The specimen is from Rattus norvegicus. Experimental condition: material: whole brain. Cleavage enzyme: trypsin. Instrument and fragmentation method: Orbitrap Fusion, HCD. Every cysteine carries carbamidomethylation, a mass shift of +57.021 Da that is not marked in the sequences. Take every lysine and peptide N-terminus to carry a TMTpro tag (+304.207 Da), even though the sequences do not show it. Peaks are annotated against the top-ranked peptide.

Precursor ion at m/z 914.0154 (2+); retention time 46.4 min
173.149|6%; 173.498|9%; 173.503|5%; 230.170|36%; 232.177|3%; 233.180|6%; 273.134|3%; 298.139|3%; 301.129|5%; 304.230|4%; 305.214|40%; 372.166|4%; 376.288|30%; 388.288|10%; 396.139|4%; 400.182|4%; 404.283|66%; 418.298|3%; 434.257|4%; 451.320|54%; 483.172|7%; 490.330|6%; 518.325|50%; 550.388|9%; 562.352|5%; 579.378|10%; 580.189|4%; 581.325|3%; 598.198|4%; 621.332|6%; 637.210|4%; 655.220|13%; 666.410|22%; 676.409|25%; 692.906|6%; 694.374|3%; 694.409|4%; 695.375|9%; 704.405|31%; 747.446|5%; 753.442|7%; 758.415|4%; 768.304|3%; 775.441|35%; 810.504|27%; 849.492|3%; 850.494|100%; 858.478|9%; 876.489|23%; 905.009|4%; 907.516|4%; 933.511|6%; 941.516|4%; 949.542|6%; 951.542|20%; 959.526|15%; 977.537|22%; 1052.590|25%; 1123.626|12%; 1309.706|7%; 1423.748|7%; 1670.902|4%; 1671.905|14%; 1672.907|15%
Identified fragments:
y1: 451.320
y2: 579.378
y3: 666.410
y4: 753.442
y5: 850.494
y6: 951.542
y7: 1052.590
y8: 1123.626
y9: 1309.706
y10: 1423.748
b1: 404.283
b2: 518.325
b3: 704.405
b4: 775.441
b5: 876.489
b6: 977.537
y2-NH3: 562.352
b4-NH3: 758.415
b5-H2O: 858.478
b6-H2O: 959.526
a1: 376.288
a2: 490.330
a3: 676.409
a4: 747.446
a6: 949.542
prec-H2O²⁺: 905.009
int. NW-CO: 273.134
int. NW: 301.129
int. NWA: 372.166
int. PSSQ: 400.182
whole tag: 305.214
Peptide candidates:
  VNWATTPSSQK, 99%
Modifications: only the fixed ones | Theoretical neutral mass: 1826.0183 Da | Mass error: -1.1 ppm | Intensity explained: 73% | Backbone bonds with an ion: 10 of 10 | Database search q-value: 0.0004